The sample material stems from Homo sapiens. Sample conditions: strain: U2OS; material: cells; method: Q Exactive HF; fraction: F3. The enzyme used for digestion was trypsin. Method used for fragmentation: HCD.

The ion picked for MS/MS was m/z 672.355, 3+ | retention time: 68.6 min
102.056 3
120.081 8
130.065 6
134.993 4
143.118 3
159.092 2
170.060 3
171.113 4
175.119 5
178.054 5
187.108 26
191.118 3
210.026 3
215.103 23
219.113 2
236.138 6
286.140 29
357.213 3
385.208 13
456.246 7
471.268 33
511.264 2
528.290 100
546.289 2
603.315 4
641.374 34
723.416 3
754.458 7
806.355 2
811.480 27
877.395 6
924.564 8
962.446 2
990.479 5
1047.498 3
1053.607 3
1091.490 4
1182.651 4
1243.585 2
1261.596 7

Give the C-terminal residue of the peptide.
R = arginine.

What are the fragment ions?
- y5, 528.290
- y6, 641.374
- y4, 471.268
- b3, 286.140
- y8, 811.480
- a2, 187.108
- b2, 215.103
- b4, 385.208
- y9, 924.564
- imm F, 120.081
- b12, 1261.596
- b5, 456.246
- y7, 754.458
- y4++, 236.138
- y1, 175.119
- internal VA, 171.113
- b6, 603.315
- b10, 1091.490
- y11, 1182.651
- y10, 1053.607
- internal VA-CO, 143.118
- a4, 357.213
- imm E, 102.056
- internal AF-CO, 191.118
- internal AF, 219.113
- b9, 962.446
- b12-H2O, 1243.585
- y5-NH3, 511.264

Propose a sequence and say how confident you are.
  DVAVAFTEEELGLLGPAQR - 99%

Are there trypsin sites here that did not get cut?
Zero missed sites.

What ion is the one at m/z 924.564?
Peak at m/z 924.564, assigned y9: the last 9 residues (LGLLGPAQR), charge 1+.